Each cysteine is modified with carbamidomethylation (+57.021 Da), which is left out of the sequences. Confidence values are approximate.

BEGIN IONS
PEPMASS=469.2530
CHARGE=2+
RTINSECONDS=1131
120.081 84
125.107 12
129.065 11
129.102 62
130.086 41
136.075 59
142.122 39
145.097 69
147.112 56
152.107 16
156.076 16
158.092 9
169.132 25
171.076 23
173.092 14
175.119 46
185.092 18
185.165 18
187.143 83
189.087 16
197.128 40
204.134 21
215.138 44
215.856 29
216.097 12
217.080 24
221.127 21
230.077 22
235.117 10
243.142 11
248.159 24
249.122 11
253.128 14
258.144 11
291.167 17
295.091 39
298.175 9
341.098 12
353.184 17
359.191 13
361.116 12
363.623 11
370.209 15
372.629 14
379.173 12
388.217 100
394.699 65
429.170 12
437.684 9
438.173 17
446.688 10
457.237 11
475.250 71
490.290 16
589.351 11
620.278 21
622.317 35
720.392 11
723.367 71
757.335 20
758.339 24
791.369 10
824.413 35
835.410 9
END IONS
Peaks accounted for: 147.11 [y1 +K] | 204.13 [y2 +G] | 291.17 [y3 +S] | 388.22 [y4 +P] | 475.25 [y5 +S] | 622.32 [y6 +F] | 723.37 [y7 +T] | 824.41 [y8 +T] | 215.14 [b2 +LT] | 129.10 [y1-H2O] | 130.09 [y1-NH3] | 370.21 [y4-H2O] | 457.24 [y5-H2O] | 353.18 [y7-H2O++] | 197.13 [b2-H2O] | 298.18 [b3-H2O] | 187.14 [a2] | 185.09 [int SP] | 221.13 [int TF-CO] | 249.12 [int TF] | 120.08 [immonium F]
Candidate sequences:
1) LTTFSPSGK [99%]
Calculated mass: 936.4916 Da
Bond coverage: 8 of 8
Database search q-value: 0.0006
From protein: Proteasome subunit alpha type-2 (Psma2, P49722)
Organism: Mus musculus
Measured neutral mass: 936.491 Da

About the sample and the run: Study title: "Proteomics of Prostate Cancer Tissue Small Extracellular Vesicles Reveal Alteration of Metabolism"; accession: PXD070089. The sample derives from Mus musculus. The sample: material: prostate tissue small extracellular vesicles; extract: ultracentrifugation with iodixanol density cushion. Protease: trypsin. Instrument: Q Exactive HF; fragmentation: HCD.